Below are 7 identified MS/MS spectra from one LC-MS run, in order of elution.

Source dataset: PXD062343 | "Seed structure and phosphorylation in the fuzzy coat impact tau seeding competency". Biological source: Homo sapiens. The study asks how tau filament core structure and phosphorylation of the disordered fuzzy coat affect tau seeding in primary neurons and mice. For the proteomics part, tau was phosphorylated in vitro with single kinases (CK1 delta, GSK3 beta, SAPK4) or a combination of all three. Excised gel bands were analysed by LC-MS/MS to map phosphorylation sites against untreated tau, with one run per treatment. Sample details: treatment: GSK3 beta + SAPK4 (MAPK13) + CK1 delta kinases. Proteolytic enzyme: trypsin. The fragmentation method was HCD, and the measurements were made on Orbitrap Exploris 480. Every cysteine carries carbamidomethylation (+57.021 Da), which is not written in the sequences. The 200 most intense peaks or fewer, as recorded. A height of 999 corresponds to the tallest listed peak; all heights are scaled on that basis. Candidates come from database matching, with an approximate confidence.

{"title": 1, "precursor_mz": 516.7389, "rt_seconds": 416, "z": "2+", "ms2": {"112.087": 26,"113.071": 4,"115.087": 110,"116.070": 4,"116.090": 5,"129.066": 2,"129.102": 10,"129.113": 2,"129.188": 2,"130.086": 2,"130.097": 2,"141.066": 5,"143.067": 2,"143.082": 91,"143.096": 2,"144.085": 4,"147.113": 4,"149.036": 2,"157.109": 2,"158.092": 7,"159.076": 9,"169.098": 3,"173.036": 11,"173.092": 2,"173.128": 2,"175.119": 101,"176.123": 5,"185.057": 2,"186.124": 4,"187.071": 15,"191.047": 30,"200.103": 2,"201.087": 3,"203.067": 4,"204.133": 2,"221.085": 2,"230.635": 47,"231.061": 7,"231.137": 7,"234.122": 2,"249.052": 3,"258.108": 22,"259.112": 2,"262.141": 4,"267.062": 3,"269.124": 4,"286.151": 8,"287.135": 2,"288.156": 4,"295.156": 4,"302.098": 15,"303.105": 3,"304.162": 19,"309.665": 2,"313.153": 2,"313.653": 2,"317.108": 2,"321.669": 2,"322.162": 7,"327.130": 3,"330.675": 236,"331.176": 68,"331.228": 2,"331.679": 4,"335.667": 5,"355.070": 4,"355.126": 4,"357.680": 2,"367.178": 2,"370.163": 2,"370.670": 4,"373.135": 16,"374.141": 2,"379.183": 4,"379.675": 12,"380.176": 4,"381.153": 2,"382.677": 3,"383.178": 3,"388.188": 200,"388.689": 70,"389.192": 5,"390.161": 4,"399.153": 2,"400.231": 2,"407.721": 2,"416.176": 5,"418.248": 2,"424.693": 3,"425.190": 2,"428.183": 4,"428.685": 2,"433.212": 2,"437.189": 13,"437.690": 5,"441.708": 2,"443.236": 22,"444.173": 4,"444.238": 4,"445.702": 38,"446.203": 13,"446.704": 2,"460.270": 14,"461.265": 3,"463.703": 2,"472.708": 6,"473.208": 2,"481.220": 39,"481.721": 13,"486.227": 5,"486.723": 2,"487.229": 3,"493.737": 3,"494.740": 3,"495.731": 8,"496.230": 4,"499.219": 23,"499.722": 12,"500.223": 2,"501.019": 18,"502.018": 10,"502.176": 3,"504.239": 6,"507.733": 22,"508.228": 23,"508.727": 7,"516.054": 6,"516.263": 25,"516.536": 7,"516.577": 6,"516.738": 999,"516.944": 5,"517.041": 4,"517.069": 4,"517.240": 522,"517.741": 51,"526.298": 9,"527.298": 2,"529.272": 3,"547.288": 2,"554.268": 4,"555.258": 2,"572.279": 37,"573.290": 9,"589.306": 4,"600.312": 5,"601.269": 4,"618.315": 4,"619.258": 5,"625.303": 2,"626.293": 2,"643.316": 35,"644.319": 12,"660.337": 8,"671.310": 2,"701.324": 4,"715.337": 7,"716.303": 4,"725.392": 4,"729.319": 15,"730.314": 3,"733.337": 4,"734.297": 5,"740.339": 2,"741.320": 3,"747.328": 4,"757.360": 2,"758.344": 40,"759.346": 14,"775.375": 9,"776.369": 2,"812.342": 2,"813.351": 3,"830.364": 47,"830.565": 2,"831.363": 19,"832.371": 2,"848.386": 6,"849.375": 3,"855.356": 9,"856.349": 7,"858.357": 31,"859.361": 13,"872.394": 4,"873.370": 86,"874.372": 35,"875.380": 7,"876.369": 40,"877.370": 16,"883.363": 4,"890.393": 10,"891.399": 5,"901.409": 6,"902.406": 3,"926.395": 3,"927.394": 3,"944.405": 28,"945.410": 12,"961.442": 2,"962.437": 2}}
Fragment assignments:
immonium R-NH3 112.09
a2+ 115.09
a2+ iso1 116.09
immonium R 129.11
b2+ 143.08
b2+ iso1 144.09
y1-H2O+ 157.11
y1-NH3+ 158.09
internal-AD-CO 159.08
internal-AE-CO 173.09
y1+ 175.12
y1+ iso1 176.12
internal-AD 187.07
internal-AE 201.09
internal-DD-CO 203.07
internal-DD 231.06
b3+ 258.11
b3+ iso1 259.11
y2-H2O+ 286.15
y2-NH3+ 287.14
y4++ 295.16
internal-ADD 302.10
internal-ADD iso1 303.11
y2+ 304.16
y5-H2O++ 321.67
y5-NH3++ 322.16
y5++ 330.68
y5++ iso1 331.18
y5++ iso2 331.68
b4-H2O+ 355.13
b4+ 373.14
b4+ iso1 374.14
y6-H2O++ 379.18
y6-NH3++ 379.68
y6-NH3++ iso1 380.18
y6++ 388.19
y6++ iso1 388.69
y6++ iso2 389.19
a5+ 416.18
y7-NH3++ 437.19
y7-NH3++ iso1 437.69
y3-NH3+ 443.24
b5+ 444.17
y3-NH3+ iso1 444.24
y7++ 445.70
y7++ iso1 446.20
y7++ iso2 446.70
y8-NH3++ 472.71
y8-NH3++ iso1 473.21
y8++ 481.22
y8++ iso1 481.72
internal-AERE 486.23
internal-AERE iso1 487.23
p-H2O++ 507.73
p-NH3++ 508.23
p-NH3++ iso1 508.73
p++ 516.74
y4-NH3+ 572.28
y4+ 589.31
y5-NH3+ 643.32
y5-NH3+ iso1 644.32
y5+ 660.34
a7+ 701.32
b7+ 729.32
y6-H2O+ 757.36
y6-NH3+ 758.34
y6-NH3+ iso1 759.35
y6+ 775.38
a8+ 830.36
a8+ iso1 831.36
a8+ iso2 832.37
b8+ 858.36
b8+ iso1 859.36
y7-NH3+ 873.37
y7-NH3+ iso1 874.37
y7-NH3+ iso2 875.38
y7+ 890.39
y7+ iso1 891.40
y8-NH3+ 944.41
y8-NH3+ iso1 945.41
y8+ 961.44
y8+ iso1 962.44
Putative IDs:
1. AADDAERER (0.99)

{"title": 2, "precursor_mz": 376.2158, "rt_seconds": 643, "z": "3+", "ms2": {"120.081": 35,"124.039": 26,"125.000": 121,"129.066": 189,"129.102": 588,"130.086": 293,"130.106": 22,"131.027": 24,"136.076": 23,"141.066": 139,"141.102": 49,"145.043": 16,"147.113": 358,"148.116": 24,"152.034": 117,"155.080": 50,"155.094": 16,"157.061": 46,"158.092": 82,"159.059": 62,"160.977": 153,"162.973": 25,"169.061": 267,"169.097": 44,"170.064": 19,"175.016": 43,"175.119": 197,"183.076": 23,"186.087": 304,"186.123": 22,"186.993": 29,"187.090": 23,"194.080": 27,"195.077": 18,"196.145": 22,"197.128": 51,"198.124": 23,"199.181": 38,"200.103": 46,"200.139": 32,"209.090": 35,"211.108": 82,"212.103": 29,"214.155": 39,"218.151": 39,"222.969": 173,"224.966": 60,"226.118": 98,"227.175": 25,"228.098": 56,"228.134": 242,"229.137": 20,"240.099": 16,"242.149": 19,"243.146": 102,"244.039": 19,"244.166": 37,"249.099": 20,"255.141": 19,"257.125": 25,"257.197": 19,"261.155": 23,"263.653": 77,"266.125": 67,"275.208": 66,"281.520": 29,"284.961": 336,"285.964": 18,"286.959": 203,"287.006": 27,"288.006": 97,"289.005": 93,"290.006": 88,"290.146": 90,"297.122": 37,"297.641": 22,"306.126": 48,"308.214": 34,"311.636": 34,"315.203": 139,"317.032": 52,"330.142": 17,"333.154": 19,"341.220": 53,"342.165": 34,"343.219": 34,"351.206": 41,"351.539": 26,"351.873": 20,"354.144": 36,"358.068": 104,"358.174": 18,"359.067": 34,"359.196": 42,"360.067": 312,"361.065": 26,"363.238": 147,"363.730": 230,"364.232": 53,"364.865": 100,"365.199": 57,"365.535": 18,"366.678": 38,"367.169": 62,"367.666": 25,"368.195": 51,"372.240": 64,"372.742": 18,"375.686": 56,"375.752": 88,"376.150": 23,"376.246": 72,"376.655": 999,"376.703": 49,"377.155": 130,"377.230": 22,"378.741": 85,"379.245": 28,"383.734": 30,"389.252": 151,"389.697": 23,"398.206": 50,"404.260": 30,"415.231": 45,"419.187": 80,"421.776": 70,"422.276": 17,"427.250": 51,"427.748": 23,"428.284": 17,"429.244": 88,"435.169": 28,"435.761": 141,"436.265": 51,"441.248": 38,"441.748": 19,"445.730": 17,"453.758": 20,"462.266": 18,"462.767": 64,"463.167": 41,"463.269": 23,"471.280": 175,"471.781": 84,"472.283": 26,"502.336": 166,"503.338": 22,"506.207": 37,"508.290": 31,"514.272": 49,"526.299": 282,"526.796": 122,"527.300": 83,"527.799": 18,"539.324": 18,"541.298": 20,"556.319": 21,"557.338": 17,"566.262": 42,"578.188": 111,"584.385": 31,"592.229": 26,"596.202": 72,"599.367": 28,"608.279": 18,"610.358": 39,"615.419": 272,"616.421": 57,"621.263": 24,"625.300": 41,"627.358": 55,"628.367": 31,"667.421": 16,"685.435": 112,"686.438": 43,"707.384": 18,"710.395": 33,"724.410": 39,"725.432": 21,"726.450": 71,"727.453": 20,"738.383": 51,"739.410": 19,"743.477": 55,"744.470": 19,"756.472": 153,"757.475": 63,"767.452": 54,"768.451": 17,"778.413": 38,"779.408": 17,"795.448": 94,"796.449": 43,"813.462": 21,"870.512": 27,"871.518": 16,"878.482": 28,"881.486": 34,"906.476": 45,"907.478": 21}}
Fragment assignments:
y1-H2O+ 129.10
y1-NH3+ 130.09
y1-H2O+ iso1 130.11
y1+ 147.11
y1+ iso1 148.12
a2+ 158.09
b2-NH3+ 169.06
b2-NH3+ iso1 170.06
b2+ 186.09
b2+ iso1 187.09
y2-H2O+ 200.14
y2+ 218.15
b3-NH3+ 240.10
b3+ 257.13
y3+ 315.20
y6++ 343.22
b4-NH3+ 354.14
internal-ANAT 358.17
y7++ 378.74
y7++ iso1 379.25
b8-NH3++ 398.21
y8-NH3++ 427.25
y8-NH3++ iso1 427.75
y4+ 428.28
y8++ 435.76
y8++ iso1 436.27
y9-NH3++ 462.77
y9-NH3++ iso1 463.27
y9++ 471.28
y9++ iso1 471.78
y9++ iso2 472.28
y10-H2O++ 526.30
y10-H2O++ iso1 526.80
y10-H2O++ iso2 527.30
y10-H2O++ iso3 527.80
y5+ 584.39
y6-H2O+ 667.42
y6+ 685.44
y6+ iso1 686.44
y7+ 756.47
y7+ iso1 757.48
y8+ 870.51
y8+ iso1 871.52
Putative IDs:
1. GQANATRIPAK (0.99)

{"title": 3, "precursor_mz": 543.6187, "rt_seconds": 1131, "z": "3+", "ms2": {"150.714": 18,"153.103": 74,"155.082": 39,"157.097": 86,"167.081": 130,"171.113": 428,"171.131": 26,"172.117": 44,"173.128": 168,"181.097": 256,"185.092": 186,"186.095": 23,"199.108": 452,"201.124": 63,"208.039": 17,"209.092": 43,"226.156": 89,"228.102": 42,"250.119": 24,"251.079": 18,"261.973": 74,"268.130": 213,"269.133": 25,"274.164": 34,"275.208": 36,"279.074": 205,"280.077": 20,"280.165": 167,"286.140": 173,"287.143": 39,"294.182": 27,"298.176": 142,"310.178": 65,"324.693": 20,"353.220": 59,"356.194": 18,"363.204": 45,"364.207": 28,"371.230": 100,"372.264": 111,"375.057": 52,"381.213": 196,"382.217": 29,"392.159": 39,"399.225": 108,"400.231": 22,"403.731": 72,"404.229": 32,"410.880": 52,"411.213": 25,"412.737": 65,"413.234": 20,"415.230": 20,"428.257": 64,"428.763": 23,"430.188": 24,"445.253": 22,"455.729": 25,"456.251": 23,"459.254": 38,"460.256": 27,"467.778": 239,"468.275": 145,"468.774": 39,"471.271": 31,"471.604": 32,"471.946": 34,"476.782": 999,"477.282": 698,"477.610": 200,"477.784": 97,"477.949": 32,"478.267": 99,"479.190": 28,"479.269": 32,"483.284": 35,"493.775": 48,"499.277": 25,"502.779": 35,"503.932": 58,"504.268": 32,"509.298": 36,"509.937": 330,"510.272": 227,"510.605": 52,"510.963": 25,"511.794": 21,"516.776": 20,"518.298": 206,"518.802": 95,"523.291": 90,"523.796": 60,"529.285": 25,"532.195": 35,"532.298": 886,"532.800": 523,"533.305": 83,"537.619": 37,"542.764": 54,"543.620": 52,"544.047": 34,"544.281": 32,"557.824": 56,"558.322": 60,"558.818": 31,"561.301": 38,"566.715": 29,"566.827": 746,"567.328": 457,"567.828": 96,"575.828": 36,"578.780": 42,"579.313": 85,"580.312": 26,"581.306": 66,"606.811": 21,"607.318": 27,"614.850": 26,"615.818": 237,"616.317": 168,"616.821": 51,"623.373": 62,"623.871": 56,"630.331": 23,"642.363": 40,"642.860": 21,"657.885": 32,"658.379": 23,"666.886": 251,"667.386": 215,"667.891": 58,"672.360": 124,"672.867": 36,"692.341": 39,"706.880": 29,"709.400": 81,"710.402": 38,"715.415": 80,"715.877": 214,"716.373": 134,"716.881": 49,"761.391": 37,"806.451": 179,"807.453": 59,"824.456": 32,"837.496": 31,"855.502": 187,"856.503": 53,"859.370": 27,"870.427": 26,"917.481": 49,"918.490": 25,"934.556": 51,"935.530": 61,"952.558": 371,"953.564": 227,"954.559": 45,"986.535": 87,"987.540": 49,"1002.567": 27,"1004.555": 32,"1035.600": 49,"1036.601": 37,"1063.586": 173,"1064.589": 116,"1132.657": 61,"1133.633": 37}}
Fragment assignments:
internal-PS-CO 157.10
internal-PS-H2O 167.08
a2+ 171.11
a2+ iso1 172.12
internal-SL-CO 173.13
b2-H2O+ 181.10
internal-PS 185.09
internal-PS iso1 186.10
b2+ 199.11
internal-SL 201.12
internal-PK 226.16
internal-PT(ph)-CO 251.08
b3-H2O+ 268.13
b3-H2O+ iso1 269.13
y2+ 275.21
internal-PT(ph) 279.07
internal-PT(ph) iso1 280.08
internal-PSL-H2O 280.17
b3+ 286.14
b3+ iso1 287.14
internal-PSL 298.18
a4+ 371.23
y3+ 372.26
b4-H2O+ 381.21
b4-H2O+ iso1 382.22
internal-LPT(ph) 392.16
b4+ 399.23
b4+ iso1 400.23
y7++ 428.26
y8-H2O++ 467.78
y8-H2O++ iso1 468.28
y8-H2O++ iso2 468.77
y8++ 476.78
y8++ iso1 477.28
y8++ iso2 477.78
b5-H2O+ 478.27
internal-SLPT(ph) 479.19
b5-H2O+ iso1 479.27
y13+++ 509.94
y13+++ iso1 510.27
y13+++ iso2 510.61
p-H3PO4+++ 510.96
y9-H3PO4++ 518.30
y9-H3PO4++ iso1 518.80
p-H2O+++ 537.62
p+++ 543.62
y10-H3PO4++ 566.83
y10-H3PO4++ iso1 567.33
y10-H3PO4++ iso2 567.83
b6-H3PO4+ 579.31
b6-H3PO4+ iso1 580.31
internal-PPTRE 581.31
y10-H2O++ 606.81
y10-H2O++ iso1 607.32
y10++ 615.82
y10++ iso1 616.32
y10++ iso2 616.82
y11-H3PO4++ 623.37
y11-H3PO4++ iso1 623.87
y12-H3PO4++ 666.89
y12-H3PO4++ iso1 667.39
y12-H3PO4++ iso2 667.89
y11++ 672.36
y11++ iso1 672.87
internal-PTREPK 709.40
internal-PTREPK iso1 710.40
y13-H3PO4++ 715.42
y12++ 715.88
y12++ iso1 716.37
y12++ iso2 716.88
y7-H2O+ 837.50
y7+ 855.50
y7+ iso1 856.50
y8-H2O+ 934.56
y8-NH3+ 935.53
y8+ 952.56
y8+ iso1 953.56
y8+ iso2 954.56
y9-H3PO4+ 1035.60
y9-H3PO4+ iso1 1036.60
y10-H3PO4+ 1132.66
Putative IDs:
1. TPSLPT(ph)PPTREPKK (0.99)

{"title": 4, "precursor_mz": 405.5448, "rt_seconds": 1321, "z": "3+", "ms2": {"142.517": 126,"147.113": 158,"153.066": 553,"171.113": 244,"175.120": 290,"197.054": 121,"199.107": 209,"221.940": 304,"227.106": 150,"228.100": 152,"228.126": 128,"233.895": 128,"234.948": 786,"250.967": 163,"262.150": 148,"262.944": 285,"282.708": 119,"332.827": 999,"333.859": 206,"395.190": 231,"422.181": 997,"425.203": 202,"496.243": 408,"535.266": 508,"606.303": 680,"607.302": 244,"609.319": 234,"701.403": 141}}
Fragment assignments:
a2+ 171.11
y1+ 175.12
b2+ 199.11
y2+ 262.15
internal-PPEA 395.19
y3+ 422.18
b4+ 425.20
b5+ 496.24
y4+ 535.27
y5+ 606.30
y5+ iso1 607.30
b6+ 609.32
Putative IDs:
1. TPPEAIALCSR (0.99)

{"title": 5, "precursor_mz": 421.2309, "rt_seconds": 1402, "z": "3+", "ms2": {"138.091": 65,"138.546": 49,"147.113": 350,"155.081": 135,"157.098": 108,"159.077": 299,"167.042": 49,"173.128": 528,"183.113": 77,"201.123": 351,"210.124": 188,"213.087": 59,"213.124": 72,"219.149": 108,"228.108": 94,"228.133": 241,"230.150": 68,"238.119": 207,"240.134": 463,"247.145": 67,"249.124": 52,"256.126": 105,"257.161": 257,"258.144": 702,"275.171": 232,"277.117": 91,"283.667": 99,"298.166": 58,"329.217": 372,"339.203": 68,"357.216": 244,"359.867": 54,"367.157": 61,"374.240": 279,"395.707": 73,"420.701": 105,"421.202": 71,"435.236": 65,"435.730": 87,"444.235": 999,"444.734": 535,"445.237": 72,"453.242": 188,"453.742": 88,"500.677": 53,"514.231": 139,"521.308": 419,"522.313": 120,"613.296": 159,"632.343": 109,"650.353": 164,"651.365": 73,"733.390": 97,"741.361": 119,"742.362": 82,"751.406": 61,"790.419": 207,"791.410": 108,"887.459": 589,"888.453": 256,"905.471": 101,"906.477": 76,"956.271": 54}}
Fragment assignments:
y2++ 138.09
y1+ 147.11
internal-PG 155.08
internal-GV 157.10
internal-TG 159.08
a2+ 173.13
b2-H2O+ 183.11
b2+ 201.12
internal-FV-CO 219.15
internal-VQ 228.13
a3+ 230.15
b3-H2O+ 240.13
internal-FV 247.15
internal-EF-CO 249.12
y2-H2O+ 257.16
b3+ 258.14
y2+ 275.17
internal-EF 277.12
a4+ 329.22
b4-H2O+ 339.20
b4+ 357.22
y3+ 374.24
y7-H2O++ 395.71
y8-H2O++ 444.24
y8-H2O++ iso1 444.73
y8-H2O++ iso2 445.24
y8++ 453.24
y8++ iso1 453.74
y4+ 521.31
y4+ iso1 522.31
y5-H2O+ 632.34
y5+ 650.35
y6-H2O+ 733.39
y6+ 751.41
y7-H2O+ 790.42
y7-NH3+ 791.41
y8-H2O+ 887.46
y8+ 905.47
y8+ iso1 906.48
Putative IDs:
1. VTGVPGTEFVQK (0.99)

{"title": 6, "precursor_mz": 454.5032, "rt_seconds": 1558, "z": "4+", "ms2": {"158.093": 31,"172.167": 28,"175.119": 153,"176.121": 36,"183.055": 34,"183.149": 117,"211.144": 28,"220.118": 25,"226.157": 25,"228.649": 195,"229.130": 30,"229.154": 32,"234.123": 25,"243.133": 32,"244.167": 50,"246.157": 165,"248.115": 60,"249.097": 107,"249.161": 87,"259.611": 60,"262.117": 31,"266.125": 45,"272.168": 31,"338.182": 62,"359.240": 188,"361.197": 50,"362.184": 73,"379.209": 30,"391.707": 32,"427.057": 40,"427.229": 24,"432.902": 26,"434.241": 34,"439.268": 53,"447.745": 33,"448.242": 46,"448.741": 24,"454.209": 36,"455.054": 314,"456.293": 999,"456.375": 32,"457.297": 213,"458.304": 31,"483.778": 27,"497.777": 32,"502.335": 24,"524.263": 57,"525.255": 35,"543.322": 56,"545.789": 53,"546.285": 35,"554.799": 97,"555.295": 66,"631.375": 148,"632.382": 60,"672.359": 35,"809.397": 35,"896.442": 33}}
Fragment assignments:
y1-NH3+ 158.09
y1+ 175.12
y1+ iso1 176.12
internal-PI-CO 183.15
internal-PI 211.14
y4++ 228.65
y2-NH3+ 229.13
internal-NF-CO 234.12
internal-EI 243.13
y2+ 246.16
b2-H2O+ 248.12
b2-NH3+ 249.10
internal-NF 262.12
b2+ 266.13
y5++ 272.17
y3+ 359.24
b3-H2O+ 361.20
b3-NH3+ 362.18
b3+ 379.21
y4-NH3+ 439.27
b7-H2O++ 447.75
b7-NH3++ 448.24
b7-NH3++ iso1 448.74
y4+ 456.29
y4+ iso1 457.30
y4+ iso2 458.30
b4-H2O+ 524.26
y5+ 543.32
b9-NH3++ 554.80
Putative IDs:
1. QHIYKEIVNFSPIAR (0.99)

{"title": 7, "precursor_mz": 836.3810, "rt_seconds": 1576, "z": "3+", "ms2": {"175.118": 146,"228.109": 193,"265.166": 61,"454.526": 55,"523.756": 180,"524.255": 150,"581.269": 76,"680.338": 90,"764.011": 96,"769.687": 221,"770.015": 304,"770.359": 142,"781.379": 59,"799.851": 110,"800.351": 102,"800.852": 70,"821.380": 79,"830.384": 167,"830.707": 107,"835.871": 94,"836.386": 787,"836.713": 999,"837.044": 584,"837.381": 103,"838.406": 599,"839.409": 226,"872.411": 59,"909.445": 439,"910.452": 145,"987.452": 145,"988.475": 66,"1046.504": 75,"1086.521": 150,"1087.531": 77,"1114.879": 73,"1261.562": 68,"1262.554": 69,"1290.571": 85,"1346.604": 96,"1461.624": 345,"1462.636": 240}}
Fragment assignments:
y1+ 175.12
y10++ 523.76
y10++ iso1 524.26
y11++ 581.27
y6+ 680.34
y20+++ 769.69
y20+++ iso1 770.02
y7+ 781.38
b13++ 799.85
b13++ iso1 800.35
b13++ iso2 800.85
y8-NH3+ 821.38
p-H2O+++ 830.38
p-NH3+++ 830.71
y8+ 838.41
y8+ iso1 839.41
y9+ 909.45
y9+ iso1 910.45
b8+ 987.45
y10+ 1046.50
b9+ 1086.52
b9+ iso1 1087.53
y12+ 1290.57
b11+ 1346.60
b12+ 1461.62
b12+ iso1 1462.64
Putative IDs:
1. AEPRQEFEVMEDHAGTYGLGDR (0.90)